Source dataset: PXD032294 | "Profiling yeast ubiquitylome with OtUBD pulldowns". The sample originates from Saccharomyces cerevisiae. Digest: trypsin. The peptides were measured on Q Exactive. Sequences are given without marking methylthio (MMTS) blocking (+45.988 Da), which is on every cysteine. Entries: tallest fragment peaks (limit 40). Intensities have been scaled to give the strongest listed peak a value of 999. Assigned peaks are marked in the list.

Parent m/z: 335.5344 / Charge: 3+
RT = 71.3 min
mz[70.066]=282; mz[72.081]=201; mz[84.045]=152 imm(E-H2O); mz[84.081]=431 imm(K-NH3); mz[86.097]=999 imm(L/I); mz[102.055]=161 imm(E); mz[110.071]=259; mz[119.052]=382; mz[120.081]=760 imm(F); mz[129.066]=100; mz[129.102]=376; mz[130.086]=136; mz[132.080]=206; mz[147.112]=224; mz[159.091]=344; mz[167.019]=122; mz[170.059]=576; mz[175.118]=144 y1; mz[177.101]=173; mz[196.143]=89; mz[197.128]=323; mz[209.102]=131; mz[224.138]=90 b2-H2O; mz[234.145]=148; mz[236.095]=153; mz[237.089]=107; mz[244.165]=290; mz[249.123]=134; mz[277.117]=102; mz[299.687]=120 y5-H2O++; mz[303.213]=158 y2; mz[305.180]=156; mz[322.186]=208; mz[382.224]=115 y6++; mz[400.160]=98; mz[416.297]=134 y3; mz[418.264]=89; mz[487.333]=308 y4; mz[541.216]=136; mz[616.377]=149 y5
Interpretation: QIFEALKR, 99%
Modifications: none
Mass error: -0.1 ppm
Intensity explained: 40%
Cleavages seen: 6 of 7
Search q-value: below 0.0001
From protein: ATP-dependent bile acid permease (YBT1, P32386)
Residues: 1486-1493
Species: Saccharomyces cerevisiae
Observed mass: 1003.581 Da
Order not shown by the fragments: Q1-I2